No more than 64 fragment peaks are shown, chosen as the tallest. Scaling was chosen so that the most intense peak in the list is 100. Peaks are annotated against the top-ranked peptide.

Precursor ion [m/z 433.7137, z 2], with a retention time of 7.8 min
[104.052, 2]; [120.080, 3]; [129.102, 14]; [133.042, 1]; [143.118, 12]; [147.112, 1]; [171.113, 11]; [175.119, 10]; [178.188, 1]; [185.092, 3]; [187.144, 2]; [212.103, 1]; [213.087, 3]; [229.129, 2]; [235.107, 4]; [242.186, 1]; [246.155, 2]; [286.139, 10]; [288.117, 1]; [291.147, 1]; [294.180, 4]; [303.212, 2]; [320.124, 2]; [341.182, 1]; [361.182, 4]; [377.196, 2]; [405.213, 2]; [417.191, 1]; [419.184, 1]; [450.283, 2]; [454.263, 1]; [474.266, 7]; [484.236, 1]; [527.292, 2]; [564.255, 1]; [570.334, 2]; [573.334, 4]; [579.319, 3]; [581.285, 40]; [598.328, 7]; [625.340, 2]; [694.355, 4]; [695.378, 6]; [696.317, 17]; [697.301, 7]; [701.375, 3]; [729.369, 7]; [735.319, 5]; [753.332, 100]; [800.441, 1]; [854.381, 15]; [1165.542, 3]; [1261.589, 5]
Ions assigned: 175.119 -> y1 +R, 246.155 -> y2 +A, 377.196 -> y3 +M, 581.285 -> y5 +FG, 291.147 -> y5^2, 696.317 -> y6 +D, 753.332 -> y7 +G, 171.113 -> b2 +IG, 286.139 -> b3 +D, 229.129 -> y2-17, 417.191 -> y4-17, 564.255 -> y5-17, 735.319 -> y7-18, 143.118 -> a2, 320.124 -> internal GDF, 104.052 -> immonium M, 120.080 -> immonium F
Sequences that fit: {"IGDFGMAR": "99%"}
Modified residues: none | Intensity explained: 63% | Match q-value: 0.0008 | Neutral mass: 865.413 Da | Order not shown by the fragments: F4-G5

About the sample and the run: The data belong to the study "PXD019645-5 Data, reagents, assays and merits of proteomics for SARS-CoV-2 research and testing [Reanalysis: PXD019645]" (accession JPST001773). The peptides come from proteins digested with trypsin. For these measurements the instrument was Orbitrap Fusion Lumos.